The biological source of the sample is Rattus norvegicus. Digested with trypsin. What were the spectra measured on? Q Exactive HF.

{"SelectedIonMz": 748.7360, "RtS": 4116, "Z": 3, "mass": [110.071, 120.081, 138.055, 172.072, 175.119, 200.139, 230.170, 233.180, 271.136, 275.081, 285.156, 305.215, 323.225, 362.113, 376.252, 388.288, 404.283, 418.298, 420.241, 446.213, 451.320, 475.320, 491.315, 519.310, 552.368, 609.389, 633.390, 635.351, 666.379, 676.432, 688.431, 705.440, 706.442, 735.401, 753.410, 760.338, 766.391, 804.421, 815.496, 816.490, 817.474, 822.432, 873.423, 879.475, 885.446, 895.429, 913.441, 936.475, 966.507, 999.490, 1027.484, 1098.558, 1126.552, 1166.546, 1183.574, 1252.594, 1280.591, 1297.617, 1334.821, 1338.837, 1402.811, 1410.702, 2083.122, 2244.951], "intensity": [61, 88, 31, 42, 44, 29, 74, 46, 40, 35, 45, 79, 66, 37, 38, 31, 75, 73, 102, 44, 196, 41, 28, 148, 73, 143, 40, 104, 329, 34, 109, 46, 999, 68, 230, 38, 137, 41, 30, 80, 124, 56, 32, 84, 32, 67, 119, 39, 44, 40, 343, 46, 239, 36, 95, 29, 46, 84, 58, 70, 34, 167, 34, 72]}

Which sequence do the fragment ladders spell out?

The 3+ precursor at m/z 748.7360 corresponds to a neutral mass of 2243.186 Da.

The y ions, taken from the C-terminus, build up from water plus a proton (19.018):
y1 451.320: +432.302 = K(+304.21)
y2 552.368: +101.048 = T
y3 609.389: +57.021 = G
y4 706.442: +97.053 = P
End of the y ladder to MH+: 1537.75 = a gap, left open

b series | from N-terminus | start H+ (1.007):
b1 420.241: +419.234 = D with the terminal +304.21
b2 519.310: +99.069 = V
b3 666.379: +147.069 = F
b4 753.410: +87.031 = S
b5 913.441: +160.031 = C(+57.02)
b6 1027.484: +114.043 = N
b7 1126.552: +99.068 = V
b8 1183.574: +57.022 = G
b9 1297.617: +114.043 = N
b10 1410.702: +113.085 = L/I

From b 1410.702, y 706.442 and the neutral mass: 128.06 = Q

With a calculated mass of 2243.187 Da, [TMTpro]-DVFSC[Carbamidomethyl]NVGNLQPGTK[TMTpro] is the matched peptide. Telling L from I takes more than these masses.

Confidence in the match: confident, 99%
Identified fragments:
451.320,y1
552.368,y2
609.389,y3
706.442,y4
420.241,b1
519.310,b2
666.379,b3
753.410,b4
913.441,b5
1027.484,b6
1126.552,b7
1183.574,b8
1297.617,b9
1410.702,b10
688.431,y4-H2O
816.490,y5-H2O
817.474,y5-NH3
735.401,b4-H2O
895.429,b5-H2O
1166.546,b8-NH3
1280.591,b9-NH3
491.315,a2
885.446,a5
999.490,a6
1098.558,a7
172.072,int GN
275.081,int C[Carbamidomethyl]N
285.156,int GNL
362.113,int SC[Carbamidomethyl]N
120.081,Imm-F
305.215,cleaved tag